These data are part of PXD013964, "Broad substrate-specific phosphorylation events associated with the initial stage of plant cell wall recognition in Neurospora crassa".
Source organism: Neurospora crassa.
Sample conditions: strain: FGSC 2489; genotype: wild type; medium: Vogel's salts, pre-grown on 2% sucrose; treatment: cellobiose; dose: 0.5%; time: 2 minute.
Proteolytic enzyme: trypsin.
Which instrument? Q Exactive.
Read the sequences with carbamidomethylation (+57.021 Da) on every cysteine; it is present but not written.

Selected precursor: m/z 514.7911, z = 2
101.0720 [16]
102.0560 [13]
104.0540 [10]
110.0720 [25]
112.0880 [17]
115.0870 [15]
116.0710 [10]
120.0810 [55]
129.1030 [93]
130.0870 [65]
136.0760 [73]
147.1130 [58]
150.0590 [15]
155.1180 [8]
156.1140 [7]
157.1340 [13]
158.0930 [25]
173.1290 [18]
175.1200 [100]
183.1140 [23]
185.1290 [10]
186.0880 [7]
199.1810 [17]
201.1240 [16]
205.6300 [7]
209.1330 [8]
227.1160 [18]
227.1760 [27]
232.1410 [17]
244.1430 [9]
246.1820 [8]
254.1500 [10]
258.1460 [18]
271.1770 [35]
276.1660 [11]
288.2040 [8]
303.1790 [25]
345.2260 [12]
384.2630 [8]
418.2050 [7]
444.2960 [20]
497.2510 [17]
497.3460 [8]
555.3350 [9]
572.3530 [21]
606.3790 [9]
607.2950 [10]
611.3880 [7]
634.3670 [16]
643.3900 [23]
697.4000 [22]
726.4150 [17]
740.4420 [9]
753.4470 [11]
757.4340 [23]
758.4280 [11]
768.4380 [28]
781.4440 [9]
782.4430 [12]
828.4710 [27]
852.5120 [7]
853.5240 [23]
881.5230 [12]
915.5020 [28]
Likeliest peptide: LSANAQVIGR - 0.90
Modified residues: none
Theoretical neutral mass: 1027.5774 Da
Mass error: -9.5 ppm
Explained intensity: 30%
Cleavages seen: 9 of 9
Protein match: Ubiquinone biosynthesis protein (NCU02403, Q7S4N2)
Location: 192-201
Measured neutral mass: 1027.568 Da
Order taken from the database: none
Assigned peaks: 101.0720 (Imm-Q) | 112.0880 (Imm-R-NH3) | 158.0930 (y(1)-NH3) | 173.1290 (a(2)) | 175.1200 (y(1)) | 183.1140 (b(2)-H2O) | 201.1240 (b(2)) | 232.1410 (y(2)) | 254.1500 (b(3)-H2O) | 345.2260 (y(3)) | 444.2960 (y(4)) | 572.3530 (y(5)) | 643.3900 (y(6)) | 757.4340 (y(7)) | 828.4710 (y(8)) | 915.5020 (y(9))